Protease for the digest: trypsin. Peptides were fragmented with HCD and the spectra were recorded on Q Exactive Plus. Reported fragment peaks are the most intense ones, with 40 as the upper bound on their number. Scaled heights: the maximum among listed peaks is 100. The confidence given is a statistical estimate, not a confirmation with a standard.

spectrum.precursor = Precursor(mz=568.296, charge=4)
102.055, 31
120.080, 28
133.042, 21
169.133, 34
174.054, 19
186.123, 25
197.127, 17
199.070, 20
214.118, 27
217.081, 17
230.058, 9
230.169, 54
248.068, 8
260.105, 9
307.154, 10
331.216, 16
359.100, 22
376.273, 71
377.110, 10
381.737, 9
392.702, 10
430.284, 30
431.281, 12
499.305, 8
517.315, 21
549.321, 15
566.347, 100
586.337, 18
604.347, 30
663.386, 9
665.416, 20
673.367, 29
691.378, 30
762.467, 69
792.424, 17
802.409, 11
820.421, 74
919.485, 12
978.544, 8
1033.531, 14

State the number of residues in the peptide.
Its length is 16 residues.

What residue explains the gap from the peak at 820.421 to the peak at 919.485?
The spacing comes out at 99.064. That corresponds to valine (V), residue mass 99.068.

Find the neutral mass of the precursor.
Neutral mass: 2269.155 Da; formula: (m/z − 1.00728) × 4.

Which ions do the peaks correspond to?
376.273 is y1 +K[+229.1629]; 566.347 is y2 +W[+3.9949]; 665.416 is y3 +V; 762.467 is y4 +P; 381.737 is y4^2+; 978.544 is y6 +SE; 331.216 is b1 +[+229.1629]-T; 430.284 is b2 +V; 517.315 is b3 +S; 604.347 is b4 +S; 691.378 is b5 +S; 820.421 is b6 +E; 919.485 is b7 +V; 1033.531 is b8 +N; 549.321 is y2-NH3; 499.305 is b3-H2O; 586.337 is b4-H2O; 673.367 is b5-H2O; 802.409 is b6-H2O; 663.386 is a5; 792.424 is a6; 169.133 is int. PV-CO; 186.123 is int. VN-CO; 197.127 is int. PV; 199.070 is int. SE-H2O; 214.118 is int. VN; 217.081 is int. SE; 230.058 is int. C[+57.0215]S-H2O; 248.068 is int. C[+57.0215]S; 260.105 is int. VC[+57.0215]; 359.100 is int. C[+57.0215]SE-H2O; 377.110 is int. C[+57.0215]SE; 102.055 is imm. E; 133.042 is imm. C(cam); 230.169 is intact tag

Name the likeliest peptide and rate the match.
[+229.1629]-TVSSSEVNVC[+57.0215]SEPVW[+3.9949]K[+229.1629] - 0.90

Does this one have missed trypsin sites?
It has none.

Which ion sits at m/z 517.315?
m/z 517.315 corresponds to b3, i.e. the first 3 residues (TVS), charge 1+.

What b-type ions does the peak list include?
b1, b2, b3, b4, b5, b6, b7 and b8.